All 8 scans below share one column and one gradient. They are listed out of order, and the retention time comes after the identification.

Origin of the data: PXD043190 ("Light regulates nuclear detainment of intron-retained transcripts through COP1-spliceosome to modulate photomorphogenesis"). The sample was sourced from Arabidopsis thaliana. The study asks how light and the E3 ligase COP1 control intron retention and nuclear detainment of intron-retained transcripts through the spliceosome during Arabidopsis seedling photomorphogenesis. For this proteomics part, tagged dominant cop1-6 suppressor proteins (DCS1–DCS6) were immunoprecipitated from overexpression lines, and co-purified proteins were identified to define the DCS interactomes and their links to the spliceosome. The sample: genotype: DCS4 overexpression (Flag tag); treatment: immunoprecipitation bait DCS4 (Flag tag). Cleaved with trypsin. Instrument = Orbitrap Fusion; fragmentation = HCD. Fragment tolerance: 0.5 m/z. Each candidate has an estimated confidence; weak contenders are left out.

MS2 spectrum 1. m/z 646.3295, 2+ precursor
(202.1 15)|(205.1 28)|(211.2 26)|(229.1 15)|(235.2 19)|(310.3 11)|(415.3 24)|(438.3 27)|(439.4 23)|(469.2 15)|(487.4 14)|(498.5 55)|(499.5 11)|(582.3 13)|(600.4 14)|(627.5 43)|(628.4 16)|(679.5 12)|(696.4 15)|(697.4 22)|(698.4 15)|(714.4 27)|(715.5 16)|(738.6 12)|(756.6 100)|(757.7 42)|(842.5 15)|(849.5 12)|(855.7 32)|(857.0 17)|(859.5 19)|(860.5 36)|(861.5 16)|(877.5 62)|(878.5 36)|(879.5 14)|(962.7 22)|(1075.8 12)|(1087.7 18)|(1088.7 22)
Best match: SGGLGDLNYPLVS
Reliability: firm
Peak labels: 205.1 is y2 | 415.3 is y4 | 202.1 is b3 | 487.4 is b6 | 600.4 is b7 | 714.4 is b8 | 877.5 is b9 | 1087.7 is b11 | 469.2 is b6-H2O | 582.3 is b7-H2O | 696.4 is b8-H2O | 697.4 is b8-NH3 | 859.5 is b9-H2O | 849.5 is a9 | 715.5 is b8 M+1 | 878.5 is b9 M+1
Retention time: 63.6 min

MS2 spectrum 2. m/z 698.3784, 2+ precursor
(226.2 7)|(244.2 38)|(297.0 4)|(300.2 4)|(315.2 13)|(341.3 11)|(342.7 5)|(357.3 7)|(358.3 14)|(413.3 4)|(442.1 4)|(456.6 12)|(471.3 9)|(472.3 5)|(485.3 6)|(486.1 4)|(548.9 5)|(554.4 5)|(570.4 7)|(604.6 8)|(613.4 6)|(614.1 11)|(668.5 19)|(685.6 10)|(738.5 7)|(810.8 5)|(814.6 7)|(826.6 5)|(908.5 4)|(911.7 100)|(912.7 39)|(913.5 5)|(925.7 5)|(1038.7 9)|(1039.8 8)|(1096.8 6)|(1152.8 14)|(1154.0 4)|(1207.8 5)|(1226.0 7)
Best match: GIEGKPEDVLNPK
Reliability: firm
Peak labels: 244.2 is y2 | 358.3 is y3 | 471.3 is y4 | 570.4 is y5 | 685.6 is y6 | 814.6 is y7 | 911.7 is y8 | 456.6 is y8++ | 1096.8 is y10 | 548.9 is y10++ | 613.4 is y11++ | 300.2 is b3 | 357.3 is b4 | 485.3 is b5 | 826.6 is b8 | 925.7 is b9 | 1038.7 is b10 | 1152.8 is b11 | 226.2 is y2-H2O | 341.3 is y3-NH3 | 668.5 is y6-NH3 | 1207.8 is y11-H2O | 908.5 is b9-NH3 | 554.4 is a6 | 912.7 is y8 M+1 | 1154.0 is b11 M+1
Retention time: 48.8 min

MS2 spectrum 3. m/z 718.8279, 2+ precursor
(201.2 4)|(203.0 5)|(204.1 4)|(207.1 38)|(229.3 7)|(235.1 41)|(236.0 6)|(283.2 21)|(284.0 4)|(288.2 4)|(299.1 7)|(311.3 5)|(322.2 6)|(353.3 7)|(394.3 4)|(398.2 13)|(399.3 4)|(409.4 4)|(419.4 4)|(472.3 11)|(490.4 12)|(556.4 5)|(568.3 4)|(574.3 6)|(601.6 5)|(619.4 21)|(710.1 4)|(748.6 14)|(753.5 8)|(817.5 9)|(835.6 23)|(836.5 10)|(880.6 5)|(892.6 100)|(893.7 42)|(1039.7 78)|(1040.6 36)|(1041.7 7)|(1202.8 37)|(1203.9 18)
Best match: AYYFGSEEAMIR
Reliability: firm
Peak labels: 419.4 is y3 | 490.4 is y4 | 619.4 is y5 | 748.6 is y6 | 835.6 is y7 | 892.6 is y8 | 1039.7 is y9 | 1202.8 is y10 | 398.2 is b3 | 472.3 is y4-H2O | 601.6 is y5-H2O | 817.5 is y7-H2O | 409.4 is y7-H2O++ | 207.1 is a2 | 574.3 is a5 | 710.1 is precursor-H2O++ | 399.3 is b3 M+1 | 836.5 is y7 M+1 | 893.7 is y8 M+1 | 1040.6 is y9 M+1 | 1203.9 is y10 M+1
Retention time: 51.5 min

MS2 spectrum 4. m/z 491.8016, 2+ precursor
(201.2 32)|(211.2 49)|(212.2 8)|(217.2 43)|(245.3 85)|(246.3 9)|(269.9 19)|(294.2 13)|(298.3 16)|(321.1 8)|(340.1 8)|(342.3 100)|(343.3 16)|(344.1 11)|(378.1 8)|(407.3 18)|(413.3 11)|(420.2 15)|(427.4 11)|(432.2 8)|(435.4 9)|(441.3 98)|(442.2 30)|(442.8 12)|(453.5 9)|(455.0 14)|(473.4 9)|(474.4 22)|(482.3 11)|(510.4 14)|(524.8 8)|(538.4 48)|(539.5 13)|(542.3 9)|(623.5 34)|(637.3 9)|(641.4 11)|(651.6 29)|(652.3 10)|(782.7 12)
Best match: SLPFPVPLL
Reliability: firm
Peak labels: 245.3 is y2 | 342.3 is y3 | 441.3 is y4 | 538.4 is y5 | 782.7 is y7 | 201.2 is b2 | 298.3 is b3 | 542.3 is b5 | 641.4 is b6 | 427.4 is b4-H2O | 623.5 is b6-H2O | 442.2 is y4 M+1 | 539.5 is y5 M+1
Retention time: 87.0 min

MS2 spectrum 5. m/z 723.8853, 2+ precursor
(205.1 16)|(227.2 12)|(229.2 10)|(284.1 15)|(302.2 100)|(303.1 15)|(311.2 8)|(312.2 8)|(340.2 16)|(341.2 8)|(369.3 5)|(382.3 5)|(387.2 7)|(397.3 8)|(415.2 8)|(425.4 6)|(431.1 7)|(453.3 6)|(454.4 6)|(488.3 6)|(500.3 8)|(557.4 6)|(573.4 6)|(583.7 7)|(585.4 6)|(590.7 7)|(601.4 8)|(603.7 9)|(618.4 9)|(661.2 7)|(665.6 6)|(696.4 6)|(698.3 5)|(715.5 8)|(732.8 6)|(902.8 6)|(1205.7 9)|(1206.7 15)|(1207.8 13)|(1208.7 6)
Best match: LTSLLGFGINEPW
Reliability: firm
Peak labels: 205.1 is y1 | 431.1 is y3 | 415.2 is b4 | 585.4 is b6 | 698.3 is y6-NH3 | 397.3 is b4-H2O | 387.2 is a4 | 500.3 is a5 | 557.4 is a6 | 284.1 is b3-H2O or y2-H2O | 302.2 is y2 or b3
Retention time: 83.3 min

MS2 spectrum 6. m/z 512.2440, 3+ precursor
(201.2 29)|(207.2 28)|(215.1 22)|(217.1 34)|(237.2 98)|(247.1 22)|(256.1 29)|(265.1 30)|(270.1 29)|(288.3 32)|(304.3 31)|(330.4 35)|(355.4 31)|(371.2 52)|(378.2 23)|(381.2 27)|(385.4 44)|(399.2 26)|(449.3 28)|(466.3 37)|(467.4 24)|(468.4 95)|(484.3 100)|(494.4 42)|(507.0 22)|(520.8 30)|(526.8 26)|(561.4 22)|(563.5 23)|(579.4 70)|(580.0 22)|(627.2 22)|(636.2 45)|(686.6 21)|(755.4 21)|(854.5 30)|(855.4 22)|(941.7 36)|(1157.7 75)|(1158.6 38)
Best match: YTISEADGHKEWV
Reliability: firm
Peak labels: 304.3 is y2 | 561.4 is y4 | 755.4 is y6 | 941.7 is y8 | 1157.7 is y10 | 579.4 is y10++ | 636.2 is y11++ | 686.6 is y12++ | 265.1 is b2 | 526.8 is y9-H2O++ | 627.2 is y11-H2O++ | 237.2 is a2 | 378.2 is b3 or y6++ | 1158.6 is y10 M+1
Retention time: 40.3 min

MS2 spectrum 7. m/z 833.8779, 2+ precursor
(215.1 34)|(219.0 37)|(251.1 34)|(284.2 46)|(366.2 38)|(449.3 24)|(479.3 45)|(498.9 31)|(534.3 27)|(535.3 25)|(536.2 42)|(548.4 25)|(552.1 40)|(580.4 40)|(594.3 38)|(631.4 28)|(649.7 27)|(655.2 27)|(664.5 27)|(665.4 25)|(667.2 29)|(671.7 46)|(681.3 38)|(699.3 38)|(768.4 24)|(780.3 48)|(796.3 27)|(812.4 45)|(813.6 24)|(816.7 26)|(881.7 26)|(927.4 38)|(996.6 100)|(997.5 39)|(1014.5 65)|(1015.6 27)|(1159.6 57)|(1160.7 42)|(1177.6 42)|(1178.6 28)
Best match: FADDSYLDSYISTIG
Reliability: firm
Peak labels: 219.0 is b2 | 449.3 is b4 | 536.2 is b5 | 699.3 is b6 | 812.4 is b7 | 927.4 is b8 | 1014.5 is b9 | 1177.6 is b10 | 681.3 is b6-H2O | 813.6 is b7 M+1 | 1015.6 is b9 M+1 | 1178.6 is b10 M+1
Retention time: 71.4 min

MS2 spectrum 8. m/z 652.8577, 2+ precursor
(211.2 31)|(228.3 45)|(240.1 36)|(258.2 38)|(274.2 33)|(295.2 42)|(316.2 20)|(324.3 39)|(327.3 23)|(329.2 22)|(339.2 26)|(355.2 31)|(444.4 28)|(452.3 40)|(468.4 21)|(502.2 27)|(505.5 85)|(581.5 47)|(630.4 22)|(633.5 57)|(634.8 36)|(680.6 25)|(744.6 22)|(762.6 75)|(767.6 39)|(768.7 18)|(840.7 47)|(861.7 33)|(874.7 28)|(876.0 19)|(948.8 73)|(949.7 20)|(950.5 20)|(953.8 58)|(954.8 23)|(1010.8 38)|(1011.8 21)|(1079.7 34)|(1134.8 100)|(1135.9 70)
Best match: AVGESVEKPLLY
Reliability: firm
Peak labels: 295.2 is y2 | 505.5 is y4 | 633.5 is y5 | 762.6 is y6 | 861.7 is y7 | 948.8 is y8 | 1134.8 is y10 | 228.3 is b3 | 444.4 is b5 | 1010.8 is b10 | 744.6 is y6-H2O | 339.2 is b4-H2O | 329.2 is a4 | 949.7 is y8 M+1 | 1011.8 is b10 M+1 | 1135.9 is y10 M+1
Retention time: 47.0 min